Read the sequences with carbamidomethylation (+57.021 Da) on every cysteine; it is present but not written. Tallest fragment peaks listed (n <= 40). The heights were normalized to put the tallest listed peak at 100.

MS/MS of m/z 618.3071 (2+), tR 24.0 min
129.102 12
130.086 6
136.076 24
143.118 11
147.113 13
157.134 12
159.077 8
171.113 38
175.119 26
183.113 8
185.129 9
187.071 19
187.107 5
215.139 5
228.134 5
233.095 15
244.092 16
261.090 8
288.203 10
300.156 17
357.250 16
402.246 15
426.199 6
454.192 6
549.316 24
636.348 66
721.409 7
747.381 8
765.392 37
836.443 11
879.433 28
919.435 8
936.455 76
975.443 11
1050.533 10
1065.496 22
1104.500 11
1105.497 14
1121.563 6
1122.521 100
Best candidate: IGEGNESFNIR
P(correct): 0.99
Formula: C52H82N16O19; Calculated monoisotopic mass: 1234.5942 Da; Share of listed intensity explained: 75%; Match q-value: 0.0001; Observed mass: 1234.600 Da; Residues the ladder does not order: none
Peak identities: 1122.521 y10, 936.455 y8, 636.348 y5, 171.113 b2, 765.392 y6, 879.433 y7, 175.119 y1, 549.316 y4, 1065.496 y9, 187.071 int GE, 300.156 b3, 244.092 int NE, 402.246 y3, 1105.497 y10-NH3, 143.118 a2, 1104.500 y10-H2O, 288.203 y2, 919.435 y8-NH3, 159.077 int GE-CO, 747.381 y6-H2O, 454.192 b5-NH3, 228.134 int NI

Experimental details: Sample details: organism: Plasmodium falciparum; strain: NF54; extract: streptavidin pull-down of biotinylated proteins; method: nanoLC-MS/MS Orbitrap Exploris 480 DDA positive mode. Enzyme used for proteolysis: trypsin. Precursor fragmentation: HCD.